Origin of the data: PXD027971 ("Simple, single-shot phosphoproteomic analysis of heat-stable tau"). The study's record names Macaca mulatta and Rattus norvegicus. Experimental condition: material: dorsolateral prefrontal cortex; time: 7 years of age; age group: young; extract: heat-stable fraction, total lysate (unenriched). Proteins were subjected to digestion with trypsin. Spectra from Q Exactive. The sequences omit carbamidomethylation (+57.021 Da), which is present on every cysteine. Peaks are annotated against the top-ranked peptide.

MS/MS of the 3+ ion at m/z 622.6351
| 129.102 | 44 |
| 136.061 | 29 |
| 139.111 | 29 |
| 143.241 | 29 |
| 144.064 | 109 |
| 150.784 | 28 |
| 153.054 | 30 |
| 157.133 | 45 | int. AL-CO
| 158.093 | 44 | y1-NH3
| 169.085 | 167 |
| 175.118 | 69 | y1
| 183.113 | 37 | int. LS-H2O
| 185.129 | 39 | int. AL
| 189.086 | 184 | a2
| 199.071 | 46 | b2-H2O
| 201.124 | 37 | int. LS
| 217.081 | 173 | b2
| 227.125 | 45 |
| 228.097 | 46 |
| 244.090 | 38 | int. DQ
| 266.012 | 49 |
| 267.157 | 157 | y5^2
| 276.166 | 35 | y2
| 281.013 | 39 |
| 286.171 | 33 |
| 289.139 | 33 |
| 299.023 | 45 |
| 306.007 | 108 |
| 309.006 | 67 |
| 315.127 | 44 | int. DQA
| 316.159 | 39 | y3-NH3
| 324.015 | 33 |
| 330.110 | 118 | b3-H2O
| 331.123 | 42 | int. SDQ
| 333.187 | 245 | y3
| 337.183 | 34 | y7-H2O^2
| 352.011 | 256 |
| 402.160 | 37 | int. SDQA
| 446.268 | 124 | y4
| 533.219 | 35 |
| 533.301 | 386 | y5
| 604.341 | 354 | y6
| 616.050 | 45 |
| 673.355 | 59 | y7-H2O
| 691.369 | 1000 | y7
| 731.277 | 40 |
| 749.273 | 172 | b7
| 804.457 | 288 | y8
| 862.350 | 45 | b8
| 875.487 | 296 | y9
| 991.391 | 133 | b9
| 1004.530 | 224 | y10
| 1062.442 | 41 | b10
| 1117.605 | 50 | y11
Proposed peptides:
1. DTMSDQALEALSASLGTR: 99%
Bonds covered: 12 of 17
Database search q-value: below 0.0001
Order not shown by the fragments: D1-T2, M3-A7